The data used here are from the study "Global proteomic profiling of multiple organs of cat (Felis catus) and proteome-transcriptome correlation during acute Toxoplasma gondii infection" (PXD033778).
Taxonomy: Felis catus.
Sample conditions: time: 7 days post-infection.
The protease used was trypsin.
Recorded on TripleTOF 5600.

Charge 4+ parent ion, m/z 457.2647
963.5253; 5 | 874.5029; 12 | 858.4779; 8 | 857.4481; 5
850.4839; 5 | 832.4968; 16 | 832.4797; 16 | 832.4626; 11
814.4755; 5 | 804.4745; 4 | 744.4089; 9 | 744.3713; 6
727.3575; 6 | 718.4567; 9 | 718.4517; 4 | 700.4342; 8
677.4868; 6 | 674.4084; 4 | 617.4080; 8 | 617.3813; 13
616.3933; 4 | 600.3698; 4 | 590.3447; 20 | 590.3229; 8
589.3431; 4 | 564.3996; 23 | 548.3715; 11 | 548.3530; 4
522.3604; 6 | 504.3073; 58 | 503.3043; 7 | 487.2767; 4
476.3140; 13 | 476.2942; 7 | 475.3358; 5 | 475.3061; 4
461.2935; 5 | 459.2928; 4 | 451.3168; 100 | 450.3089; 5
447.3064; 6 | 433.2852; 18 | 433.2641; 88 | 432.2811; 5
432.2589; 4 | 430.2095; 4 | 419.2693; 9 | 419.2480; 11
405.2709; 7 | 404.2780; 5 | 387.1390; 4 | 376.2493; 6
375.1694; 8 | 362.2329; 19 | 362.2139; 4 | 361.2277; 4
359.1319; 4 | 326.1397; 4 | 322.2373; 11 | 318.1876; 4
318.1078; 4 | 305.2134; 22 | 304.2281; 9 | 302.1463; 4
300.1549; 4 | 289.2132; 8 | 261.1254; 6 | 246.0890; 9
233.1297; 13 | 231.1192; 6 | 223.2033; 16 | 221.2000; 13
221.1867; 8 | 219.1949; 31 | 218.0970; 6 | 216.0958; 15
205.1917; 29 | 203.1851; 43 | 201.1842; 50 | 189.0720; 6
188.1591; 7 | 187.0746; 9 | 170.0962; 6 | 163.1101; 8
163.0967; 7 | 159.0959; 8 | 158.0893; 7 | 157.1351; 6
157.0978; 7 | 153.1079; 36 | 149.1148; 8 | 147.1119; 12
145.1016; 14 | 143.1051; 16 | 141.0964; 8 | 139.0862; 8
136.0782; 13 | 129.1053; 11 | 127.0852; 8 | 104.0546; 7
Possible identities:
1) [iTRAQ8plex]-QALTNMGEILK[iTRAQ8plex] (0.90)
PTMs: an iTRAQ 8-plex tag on the N-terminus and an iTRAQ 8-plex tag on K11
Share of listed intensity explained: 33%
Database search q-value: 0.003
Protein: 2-iminobutanoate/2-iminopropanoate deaminase (A0ABI7YKF6)
Position in protein: 221-231
Taxon: Felis catus
Residues the ladder does not order: G7-E8
Labelled peaks: imm(M) = 104.0546, int. GEI = 300.1549, whole tag = 305.2134, a1 = 405.2709, y5++ = 432.2811, b1 = 433.2641, y1 = 451.3168, a2 = 476.3140, b2-NH3 = 487.2767, b2 = 504.3073, y2 = 564.3996, b3-NH3 = 600.3698, b3 = 617.3813, y3 = 677.4868, b4-H2O = 700.4342, b4 = 718.4517, b5-H2O = 814.4755, b5 = 832.4797, b6 = 963.5253